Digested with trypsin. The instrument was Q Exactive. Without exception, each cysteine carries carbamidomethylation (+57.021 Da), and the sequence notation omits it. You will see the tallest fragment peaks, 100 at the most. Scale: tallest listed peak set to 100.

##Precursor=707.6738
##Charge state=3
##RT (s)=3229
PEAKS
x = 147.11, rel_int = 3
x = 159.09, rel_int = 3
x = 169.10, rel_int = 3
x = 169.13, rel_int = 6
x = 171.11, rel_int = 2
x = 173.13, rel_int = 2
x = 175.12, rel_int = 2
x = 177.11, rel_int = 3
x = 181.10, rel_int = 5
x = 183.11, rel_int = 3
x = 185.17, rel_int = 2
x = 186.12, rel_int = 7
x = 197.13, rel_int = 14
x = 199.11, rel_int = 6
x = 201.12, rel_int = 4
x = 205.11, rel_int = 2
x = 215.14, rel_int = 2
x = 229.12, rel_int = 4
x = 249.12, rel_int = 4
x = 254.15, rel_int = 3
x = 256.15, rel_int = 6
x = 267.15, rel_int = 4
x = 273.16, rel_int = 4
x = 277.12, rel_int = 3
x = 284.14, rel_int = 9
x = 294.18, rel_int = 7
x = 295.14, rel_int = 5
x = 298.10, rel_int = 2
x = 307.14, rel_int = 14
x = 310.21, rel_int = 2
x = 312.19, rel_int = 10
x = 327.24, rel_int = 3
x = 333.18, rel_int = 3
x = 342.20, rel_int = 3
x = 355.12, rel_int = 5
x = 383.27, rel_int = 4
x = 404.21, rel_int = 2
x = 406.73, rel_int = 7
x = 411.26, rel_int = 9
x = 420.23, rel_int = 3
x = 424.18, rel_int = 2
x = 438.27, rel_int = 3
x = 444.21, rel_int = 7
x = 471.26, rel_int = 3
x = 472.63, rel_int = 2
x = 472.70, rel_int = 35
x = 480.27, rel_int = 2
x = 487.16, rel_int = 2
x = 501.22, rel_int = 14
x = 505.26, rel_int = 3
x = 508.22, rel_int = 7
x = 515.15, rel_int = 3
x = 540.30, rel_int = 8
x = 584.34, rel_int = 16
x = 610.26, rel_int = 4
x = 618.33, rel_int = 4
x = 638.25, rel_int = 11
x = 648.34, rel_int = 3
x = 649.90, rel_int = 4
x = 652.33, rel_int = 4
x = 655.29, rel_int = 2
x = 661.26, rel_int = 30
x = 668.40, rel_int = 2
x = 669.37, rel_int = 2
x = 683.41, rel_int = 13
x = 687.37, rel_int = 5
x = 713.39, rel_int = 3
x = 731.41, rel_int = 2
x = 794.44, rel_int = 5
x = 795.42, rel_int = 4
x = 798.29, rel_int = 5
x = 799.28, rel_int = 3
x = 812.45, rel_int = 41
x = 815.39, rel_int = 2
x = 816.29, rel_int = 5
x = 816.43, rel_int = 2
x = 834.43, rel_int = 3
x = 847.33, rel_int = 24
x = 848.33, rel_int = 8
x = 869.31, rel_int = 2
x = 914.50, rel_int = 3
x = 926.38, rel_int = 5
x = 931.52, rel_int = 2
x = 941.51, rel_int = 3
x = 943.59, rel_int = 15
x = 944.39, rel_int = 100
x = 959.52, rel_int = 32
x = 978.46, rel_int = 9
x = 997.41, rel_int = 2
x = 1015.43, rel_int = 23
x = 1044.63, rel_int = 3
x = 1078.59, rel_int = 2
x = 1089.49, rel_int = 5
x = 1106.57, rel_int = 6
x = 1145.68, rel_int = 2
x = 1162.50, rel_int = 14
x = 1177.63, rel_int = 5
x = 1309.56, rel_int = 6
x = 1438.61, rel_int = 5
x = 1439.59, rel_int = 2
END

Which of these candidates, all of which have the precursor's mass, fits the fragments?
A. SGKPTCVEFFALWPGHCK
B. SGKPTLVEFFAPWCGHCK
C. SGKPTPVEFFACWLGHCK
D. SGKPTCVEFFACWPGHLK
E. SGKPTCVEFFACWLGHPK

The answer is SGKPTLVEFFAPWCGHCK, option B. The matched b and y ions number 6 for A, 25 for B, 6 for C, 3 for D and 3 for E.

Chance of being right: 99%
Assigned peaks: 147.11: y1+; 307.14: y2+; 444.21: y3+; 501.22: y4+; 661.26: y5+; 847.33: y6+; 424.18: y6++; 944.39: y7+; 472.70: y7++; 1015.43: y8+; 508.22: y8++; 1162.50: y9+; 1309.56: y10+; 655.29: y10++; 1438.61: y11+; 273.16: b3+; 471.26: b5+; 584.34: b6+; 683.41: b7+; 342.20: b7++; 812.45: b8+; 406.73: b8++; 959.52: b9+; 480.27: b9++; 1177.63: b11+; 794.44: b8-H2O+; 795.42: b8-NH3+; 941.51: b9-H2O+; 931.52: a9+; 169.10: internal-AP; 171.11: internal-PT-CO; 181.10: internal-PT-H2O; 186.12: internal-GK; 197.13: internal-TL-H2O; 199.11: internal-PT; 201.12: internal-VE-CO; 215.14: internal-TL; 229.12: internal-VE; 249.12: internal-EF-CO; 256.15: internal-PW-CO; 267.15: internal-FF-CO; 277.12: internal-EF; 284.14: internal-PW; 294.18: internal-PTL-H2O; 295.14: internal-FF; 298.10: internal-HC; 312.19: internal-PTL; 355.12: internal-CGH; 411.26: internal-PTLV; 515.15: internal-CGHC; 540.30: internal-PTLVE; 638.25: internal-PWCGH; 687.37: internal-PTLVEF; 798.29: internal-PWCGHC; 159.09: immonium W